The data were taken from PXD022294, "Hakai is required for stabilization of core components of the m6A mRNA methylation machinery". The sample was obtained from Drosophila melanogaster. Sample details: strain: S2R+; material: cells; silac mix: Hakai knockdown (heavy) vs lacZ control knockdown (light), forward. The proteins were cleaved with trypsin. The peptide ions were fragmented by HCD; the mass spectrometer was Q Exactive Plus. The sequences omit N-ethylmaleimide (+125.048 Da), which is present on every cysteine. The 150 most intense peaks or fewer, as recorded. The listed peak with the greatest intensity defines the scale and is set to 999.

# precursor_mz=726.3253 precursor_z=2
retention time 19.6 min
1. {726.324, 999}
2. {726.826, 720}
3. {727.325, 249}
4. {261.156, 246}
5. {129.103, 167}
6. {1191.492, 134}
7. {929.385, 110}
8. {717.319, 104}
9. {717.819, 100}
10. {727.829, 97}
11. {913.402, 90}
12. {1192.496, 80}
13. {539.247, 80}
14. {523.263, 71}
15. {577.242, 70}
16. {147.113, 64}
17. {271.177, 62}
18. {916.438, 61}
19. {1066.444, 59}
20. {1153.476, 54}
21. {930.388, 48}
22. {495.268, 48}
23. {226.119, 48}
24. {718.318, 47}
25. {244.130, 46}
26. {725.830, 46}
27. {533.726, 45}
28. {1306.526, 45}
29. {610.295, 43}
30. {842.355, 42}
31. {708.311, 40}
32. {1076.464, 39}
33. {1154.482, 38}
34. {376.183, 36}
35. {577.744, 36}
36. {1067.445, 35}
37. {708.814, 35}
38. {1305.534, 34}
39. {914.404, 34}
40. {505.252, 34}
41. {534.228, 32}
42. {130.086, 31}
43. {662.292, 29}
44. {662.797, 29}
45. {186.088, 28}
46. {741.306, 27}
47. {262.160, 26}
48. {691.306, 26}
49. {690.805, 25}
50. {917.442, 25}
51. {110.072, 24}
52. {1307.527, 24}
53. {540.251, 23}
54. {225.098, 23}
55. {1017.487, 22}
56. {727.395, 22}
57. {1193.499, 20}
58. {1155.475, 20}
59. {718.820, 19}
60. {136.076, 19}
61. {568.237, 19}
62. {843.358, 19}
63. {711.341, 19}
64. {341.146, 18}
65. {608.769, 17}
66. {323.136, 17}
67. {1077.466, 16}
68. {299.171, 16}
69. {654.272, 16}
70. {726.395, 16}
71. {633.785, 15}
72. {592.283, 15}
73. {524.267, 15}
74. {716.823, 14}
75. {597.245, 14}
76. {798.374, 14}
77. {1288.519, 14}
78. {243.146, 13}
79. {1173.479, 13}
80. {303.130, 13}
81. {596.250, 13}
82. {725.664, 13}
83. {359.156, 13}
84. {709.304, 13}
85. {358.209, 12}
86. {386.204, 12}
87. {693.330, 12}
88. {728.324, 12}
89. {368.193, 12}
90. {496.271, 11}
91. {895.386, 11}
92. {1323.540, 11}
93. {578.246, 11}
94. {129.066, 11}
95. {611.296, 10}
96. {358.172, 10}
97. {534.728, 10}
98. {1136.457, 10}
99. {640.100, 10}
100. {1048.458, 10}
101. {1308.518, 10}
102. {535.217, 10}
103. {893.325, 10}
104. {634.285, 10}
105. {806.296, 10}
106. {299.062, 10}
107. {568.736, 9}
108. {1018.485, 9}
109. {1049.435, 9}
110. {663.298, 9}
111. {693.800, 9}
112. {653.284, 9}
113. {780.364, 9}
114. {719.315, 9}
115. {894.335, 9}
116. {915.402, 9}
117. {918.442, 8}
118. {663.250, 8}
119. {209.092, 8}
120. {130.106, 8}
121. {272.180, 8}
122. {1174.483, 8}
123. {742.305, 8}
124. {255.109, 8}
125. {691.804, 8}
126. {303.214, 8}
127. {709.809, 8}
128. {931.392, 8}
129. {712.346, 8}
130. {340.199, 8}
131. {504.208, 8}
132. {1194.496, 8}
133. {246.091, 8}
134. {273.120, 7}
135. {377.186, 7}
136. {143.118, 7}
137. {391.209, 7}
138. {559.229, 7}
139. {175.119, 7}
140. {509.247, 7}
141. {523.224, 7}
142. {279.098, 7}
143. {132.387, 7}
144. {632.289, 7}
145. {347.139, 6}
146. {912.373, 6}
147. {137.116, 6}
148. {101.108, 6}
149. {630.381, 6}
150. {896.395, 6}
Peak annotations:
- precursor²⁺, 726.324
- precursor²⁺ 13C, 726.826
- precursor²⁺ 13C2, 727.325
- y2, 261.156
- y1-H2O, 129.103
- b12, 1191.492
- y8, 929.385
- precursor-H2O²⁺, 717.319
- precursor-H2O²⁺ 13C, 717.819
- precursor²⁺ 13C3, 727.829
- b10, 913.402
- b12 13C, 1192.496
- y4, 539.247
- b6, 523.263
- y10²⁺, 577.242
- y1, 147.113
- a4, 271.177
- y9, 1066.444
- y10, 1153.476
- y8 13C, 930.388
- a6, 495.268
- precursor-H2O²⁺ 13C2, 718.318
- y2-NH3, 244.130
- y9²⁺, 533.726
- b13 13C, 1306.526
- b7, 610.295
- y7, 842.355
- b11, 1076.464
- y10 13C, 1154.482
- y3, 376.183
- y10²⁺ 13C, 577.744
- y9 13C, 1067.445
- b13, 1305.534
- b10 13C, 914.404
- b6-H2O, 505.252
- y9²⁺ 13C, 534.228
- y1-NH3, 130.086
- y12²⁺, 662.292
- y12²⁺ 13C, 662.797
- b3, 186.088
- y6, 741.306
- y2 13C, 262.160
- y13²⁺ 13C, 691.306
- y13²⁺, 690.805
- imm. H, 110.072
- b13 13C2, 1307.527
- y4 13C, 540.251
- int(SH), 225.098
- b12 13C2, 1193.499
- precursor-H2O²⁺ 13C3, 718.820
- imm. Y, 136.076
- y10-H2O²⁺, 568.237
- y7 13C, 843.358
- b8, 711.341
- b11 13C, 1077.466
- b4, 299.171
- y5, 654.272
- y11²⁺, 633.785
- b7-H2O, 592.283
- b6 13C, 524.267
- b9, 798.374
- b13-NH3, 1288.519
- y2-H2O, 243.146
- b12-H2O, 1173.479
- b12²⁺, 596.250
- y3-NH3, 359.156
- a5, 358.209
- b5, 386.204
- b8-H2O, 693.330
- b5-H2O, 368.193
- a6 13C, 496.271
- b10-H2O, 895.386
- y10²⁺ 13C2, 578.246
- b2, 129.066
- b7 13C, 611.296
- y3-H2O, 358.172
- y9²⁺ 13C2, 534.728
- y10-NH3, 1136.457
- y11²⁺ 13C, 634.285
- y10-H2O²⁺ 13C, 568.736
- y12²⁺ 13C2, 663.298
- y12-H2O²⁺, 653.284
- b9-H2O, 780.364
- b10 13C2, 915.402
- y1-H2O 13C, 130.106
- a4 13C, 272.180
- b12-H2O 13C, 1174.483
- y6 13C, 742.305
- y13²⁺ 13C2, 691.804
- y8 13C2, 931.392
- b8 13C, 712.346
- b12 13C3, 1194.496
- y3 13C, 377.186
- int(DY), 279.098
- imm. K, 101.108
- b10-H2O 13C, 896.395
Proposed sequence: AGGLSHSTSDYDNK
How sure: firm
Runners-up: none found
Precursor mass error: +2.5 ppm | Matched intensity: 87% | Bonds covered: 13 of 13 | Protein's organism: Drosophila melanogaster | Order not shown by the fragments: none